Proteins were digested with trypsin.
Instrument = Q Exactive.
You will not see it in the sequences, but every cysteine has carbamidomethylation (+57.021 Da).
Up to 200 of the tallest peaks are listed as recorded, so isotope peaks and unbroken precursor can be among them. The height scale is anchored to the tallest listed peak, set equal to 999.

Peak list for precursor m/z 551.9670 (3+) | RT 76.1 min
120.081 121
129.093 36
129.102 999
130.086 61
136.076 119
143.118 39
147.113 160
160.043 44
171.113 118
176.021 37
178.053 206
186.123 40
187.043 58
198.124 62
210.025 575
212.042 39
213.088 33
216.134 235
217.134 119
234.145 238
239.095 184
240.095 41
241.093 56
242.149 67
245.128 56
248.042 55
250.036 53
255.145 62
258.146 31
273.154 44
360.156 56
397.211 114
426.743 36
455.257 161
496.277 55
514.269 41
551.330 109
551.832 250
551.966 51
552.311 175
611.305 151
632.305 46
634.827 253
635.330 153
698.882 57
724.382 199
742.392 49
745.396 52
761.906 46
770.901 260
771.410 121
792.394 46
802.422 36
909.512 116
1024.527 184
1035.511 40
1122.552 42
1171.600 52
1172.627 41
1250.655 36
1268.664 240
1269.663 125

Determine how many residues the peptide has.
15 residues long.

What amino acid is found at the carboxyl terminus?
Lysine, written K.

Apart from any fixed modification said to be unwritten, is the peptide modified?
Yes, this peptide carries deamidation on N7.

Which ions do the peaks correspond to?
y1 +K (147.113), y2 +S (234.145), y3 +Y (397.211), y4 +V (496.277), y5 +D (611.305), y6 +L (724.382), y7++ +K (426.743), y8 +G (909.512), y8++ (455.257), y9 +N[+0.9840] (1024.527), y10 +F (1171.600), y11 +P (1268.664), y11++ (634.827), y12++ +K (698.882), y13++ +S (742.392), y14++ +G (770.901), y14+++ (514.269), b2 +IG (171.113), b3 +S (258.146), b5++ +KP (242.149), b7 +FN[+0.9840] (745.396), b8 +G (802.422), y1-H2O (129.102), y1-NH3 (130.086), y2-H2O (216.134), y11-H2O (1250.655), y14-H2O++ (761.906), a2 (143.118), precursor+++ (551.966), internal-GK (186.123), internal-PF-CO (217.134), internal-PF (245.128), internal-GSK-H2O (255.145), internal-GSK (273.154), internal-PFN[+0.9840] (360.156), Imm-F (120.081), Imm-Y (136.076), y11++ 13C (635.330), y11 13C (1269.663)

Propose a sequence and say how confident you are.
IGSKPFN[+0.9840]GKLDVYSK (very high)